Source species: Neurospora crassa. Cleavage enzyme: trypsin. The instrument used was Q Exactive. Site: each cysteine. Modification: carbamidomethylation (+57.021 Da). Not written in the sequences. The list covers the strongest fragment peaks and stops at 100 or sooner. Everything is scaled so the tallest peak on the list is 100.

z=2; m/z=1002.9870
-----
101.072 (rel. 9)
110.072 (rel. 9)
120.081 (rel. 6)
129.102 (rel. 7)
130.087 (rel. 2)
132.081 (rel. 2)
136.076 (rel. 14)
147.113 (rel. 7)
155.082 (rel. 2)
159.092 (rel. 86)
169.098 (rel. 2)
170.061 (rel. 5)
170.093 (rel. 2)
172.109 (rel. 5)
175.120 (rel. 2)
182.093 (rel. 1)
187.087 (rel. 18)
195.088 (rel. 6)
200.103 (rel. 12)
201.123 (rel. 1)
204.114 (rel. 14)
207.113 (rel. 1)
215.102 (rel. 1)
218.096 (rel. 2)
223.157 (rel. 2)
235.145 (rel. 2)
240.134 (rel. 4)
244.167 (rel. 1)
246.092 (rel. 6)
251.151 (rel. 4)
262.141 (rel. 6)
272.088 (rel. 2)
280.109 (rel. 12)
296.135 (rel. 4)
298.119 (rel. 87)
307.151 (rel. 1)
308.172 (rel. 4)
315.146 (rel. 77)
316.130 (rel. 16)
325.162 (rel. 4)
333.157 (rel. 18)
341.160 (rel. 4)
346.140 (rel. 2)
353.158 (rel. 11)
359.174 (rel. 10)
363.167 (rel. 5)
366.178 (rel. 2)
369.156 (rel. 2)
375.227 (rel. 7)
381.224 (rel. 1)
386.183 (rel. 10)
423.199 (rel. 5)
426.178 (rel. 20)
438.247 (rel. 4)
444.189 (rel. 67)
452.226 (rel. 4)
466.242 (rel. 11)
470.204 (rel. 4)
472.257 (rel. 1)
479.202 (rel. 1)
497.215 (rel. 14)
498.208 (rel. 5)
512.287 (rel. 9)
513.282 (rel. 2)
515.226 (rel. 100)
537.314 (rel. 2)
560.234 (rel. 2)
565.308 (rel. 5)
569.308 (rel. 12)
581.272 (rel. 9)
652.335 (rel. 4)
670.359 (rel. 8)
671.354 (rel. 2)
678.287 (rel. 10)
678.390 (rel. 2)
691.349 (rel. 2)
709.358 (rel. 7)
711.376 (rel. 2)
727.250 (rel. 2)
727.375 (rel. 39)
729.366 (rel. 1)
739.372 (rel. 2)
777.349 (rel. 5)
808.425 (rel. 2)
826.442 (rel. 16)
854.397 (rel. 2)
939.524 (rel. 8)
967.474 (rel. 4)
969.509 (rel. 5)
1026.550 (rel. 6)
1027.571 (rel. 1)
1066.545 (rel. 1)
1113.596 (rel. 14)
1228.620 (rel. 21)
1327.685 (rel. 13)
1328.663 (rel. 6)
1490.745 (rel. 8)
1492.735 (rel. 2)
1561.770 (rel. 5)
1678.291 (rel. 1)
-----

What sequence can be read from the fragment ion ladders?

The 2+ precursor at m/z 1002.9870 corresponds to a neutral mass of 2003.959 Da.

y series (read from the C-terminus; start 19.018, water plus a proton):
y1 147.113: +128.095 = K
y2 262.141: +115.028 = D
y3 375.227: +113.086 = L/I
y4 512.287: +137.060 = H
y5 569.308: +57.021 = G
y6 670.359: +101.051 = T
y7 727.375: +57.016 = G
y8 826.442: +99.067 = V
y9 939.524: +113.082 = L/I
y10 1026.550: +87.026 = S
y11 1113.596: +87.046 = S
y12 1228.620: +115.024 = D
y13 1327.685: +99.065 = V
y14 1490.745: +163.060 = Y
y15 1561.770: +71.025 = A
Between the last y ion and the whole peptide (MH+): 443.20 = a gap that this step does not resolve

b series | from N-terminus | start H+ (1.007):
b2 316.130: +315.123 = a gap that fits E + W (order open)
b3 444.189: +128.059 = Q
b4 515.226: +71.037 = A
b5 678.287: +163.061 = Y
b6 777.349: +99.062 = V

These steps get as far as (315.123 Da)QAYVDSSLVGTGHLDK, leaving the gaps open. I and L are not distinguished.

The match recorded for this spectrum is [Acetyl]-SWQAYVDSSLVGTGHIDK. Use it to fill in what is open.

[Acetyl]-SW accounts for the 315.123 gap (calc. 315.122).
Calculated mass 2003.959 Da; observed 2003.959 Da.

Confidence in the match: almost certain, 99%
Annotation: {"101.072": "immonium Q", "110.072": "immonium H", "129.102": "y1-H2O", "130.087": "y1-NH3", "136.076": "immonium Y", "147.113": "y1", "159.092": "immonium W", "172.109": "int QA-CO", "195.088": "int GH", "200.103": "int QA", "201.123": "int SL", "215.102": "int VD", "223.157": "int HI-CO", "251.151": "int HI", "262.141": "y2", "296.135": "int TGH", "298.119": "b2-H2O", "308.172": "int GHI", "315.146": "int WQ", "316.130": "b2", "353.158": "int GTGH", "363.167": "int QAY", "366.178": "int HID", "375.227": "y3", "386.183": "int WQA", "423.199": "int GHID", "426.178": "b3-H2O", "444.189": "b3", "497.215": "b4-H2O", "498.208": "b4-NH3", "512.287": "y4", "515.226": "b4", "569.308": "y5", "652.335": "y6-H2O", "670.359": "y6", "678.287": "b5", "709.358": "y7-H2O", "727.375": "y7", "777.349": "b6", "808.425": "y8-H2O", "826.442": "y8", "939.524": "y9", "1026.550": "y10", "1113.596": "y11", "1228.620": "y12", "1327.685": "y13", "1490.745": "y14", "1561.770": "y15"}